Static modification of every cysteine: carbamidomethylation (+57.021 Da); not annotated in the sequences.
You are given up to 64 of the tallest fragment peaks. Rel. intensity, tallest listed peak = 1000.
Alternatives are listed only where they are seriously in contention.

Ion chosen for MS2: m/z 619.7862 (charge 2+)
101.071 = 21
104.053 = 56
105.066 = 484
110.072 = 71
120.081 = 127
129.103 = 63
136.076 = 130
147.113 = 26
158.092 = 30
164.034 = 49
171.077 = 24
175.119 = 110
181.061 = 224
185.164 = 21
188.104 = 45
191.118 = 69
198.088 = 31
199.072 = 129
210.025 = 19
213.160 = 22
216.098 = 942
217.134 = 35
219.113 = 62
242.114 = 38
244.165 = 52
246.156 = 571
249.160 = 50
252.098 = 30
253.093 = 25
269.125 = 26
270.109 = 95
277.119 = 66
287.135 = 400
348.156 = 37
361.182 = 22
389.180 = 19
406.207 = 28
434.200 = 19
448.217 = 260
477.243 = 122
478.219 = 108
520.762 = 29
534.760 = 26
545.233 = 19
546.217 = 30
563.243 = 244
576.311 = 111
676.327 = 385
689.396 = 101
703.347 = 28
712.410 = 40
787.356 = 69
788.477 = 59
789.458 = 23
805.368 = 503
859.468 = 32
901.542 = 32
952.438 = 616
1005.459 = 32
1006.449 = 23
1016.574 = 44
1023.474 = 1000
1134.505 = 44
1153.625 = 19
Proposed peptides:
#1 SQAFELDSDAR, probability 99%
PTMs: none
Elemental formula: C51H79N15O21
Calculated mass: 1237.5575 Da
Matched intensity: 73%
Bonds covered: 9 of 10
Precursor neutral mass: 1237.558 Da
Fragment ions:
175.119  y(1)
246.156  y(2)
361.182  y(3)
448.217  y(4)
805.368  y(7)
952.438  y(8)
1023.474  y(9)
216.098  b(2)
287.135  b(3)
434.200  b(4)
563.243  b(5)
676.327  b(6)
158.092  y(1)-NH3
787.356  y(7)-H2O
1005.459  y(9)-H2O
1006.449  y(9)-NH3
1134.505  y(10)-NH3
198.088  b(2)-H2O
199.072  b(2)-NH3
269.125  b(3)-H2O
270.109  b(3)-NH3
545.233  b(5)-H2O
546.217  b(5)-NH3
188.104  a(2)
406.207  a(4)
191.118  AF-CO internal
219.113  AF internal
277.119  FE internal
348.156  AFE internal
101.071  imm Q
120.081  imm F

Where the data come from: Enzymatic digestion was performed using trypsin. The spectra come from Q Exactive, and fragmentation was by HCD.